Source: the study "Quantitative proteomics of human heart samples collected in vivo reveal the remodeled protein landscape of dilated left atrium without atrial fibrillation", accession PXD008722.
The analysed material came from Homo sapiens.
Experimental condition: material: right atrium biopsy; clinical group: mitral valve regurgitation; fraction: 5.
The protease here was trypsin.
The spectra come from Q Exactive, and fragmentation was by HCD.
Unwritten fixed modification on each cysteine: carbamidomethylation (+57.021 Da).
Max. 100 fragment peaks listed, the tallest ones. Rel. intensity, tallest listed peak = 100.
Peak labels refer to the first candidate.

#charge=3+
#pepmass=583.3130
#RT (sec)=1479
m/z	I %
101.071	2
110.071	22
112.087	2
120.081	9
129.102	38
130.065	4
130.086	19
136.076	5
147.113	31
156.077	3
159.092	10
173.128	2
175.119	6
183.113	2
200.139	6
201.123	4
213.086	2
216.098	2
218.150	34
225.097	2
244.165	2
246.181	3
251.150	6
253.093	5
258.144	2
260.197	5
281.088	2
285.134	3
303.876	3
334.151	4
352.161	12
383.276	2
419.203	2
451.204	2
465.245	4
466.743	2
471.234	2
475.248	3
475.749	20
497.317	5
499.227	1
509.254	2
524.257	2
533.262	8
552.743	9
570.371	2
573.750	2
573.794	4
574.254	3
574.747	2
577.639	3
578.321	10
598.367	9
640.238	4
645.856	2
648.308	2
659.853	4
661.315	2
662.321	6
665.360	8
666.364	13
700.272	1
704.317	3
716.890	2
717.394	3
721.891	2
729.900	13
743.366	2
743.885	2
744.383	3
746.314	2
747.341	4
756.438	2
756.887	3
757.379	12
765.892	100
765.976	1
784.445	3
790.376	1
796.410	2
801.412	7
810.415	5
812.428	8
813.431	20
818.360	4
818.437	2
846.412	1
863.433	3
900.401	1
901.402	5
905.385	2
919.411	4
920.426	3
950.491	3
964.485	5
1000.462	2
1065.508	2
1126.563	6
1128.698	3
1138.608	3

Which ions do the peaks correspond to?
Imm-R-NH3 = 112.09; y1-H2O = 129.10; y1-NH3 = 130.09; Imm-Y = 136.08; y1 = 147.11; Imm-W = 159.09; y2-H2O = 200.14; y2-NH3 = 201.12; int. PD = 213.09; int. NT = 216.10; y2 = 218.15; b3 = 383.28; b4 = 497.32; a5 = 570.37; p-NH3^3+ = 577.64; b9^2+ = 578.32; b5 = 598.37; b10^2+ = 659.85; b12-H2O^2+ = 756.89; b12-NH3^2+ = 757.38; b12^2+ = 765.89; b6 = 784.45; y13^2+ = 796.41; b13^2+ = 801.41; y7-NH3 = 846.41; y7 = 863.43; y8 = 964.49; b9-NH3 = 1138.61

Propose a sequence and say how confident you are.
RLLNTWTNRYPDAK
Match confidence: 0.99

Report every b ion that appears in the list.
b3, b4, b5, b6, b9, b10, b12 and b13.

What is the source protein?
DNA-dependent protein kinase catalytic subunit (PRKDC, P78527), residues 3159 to 3172.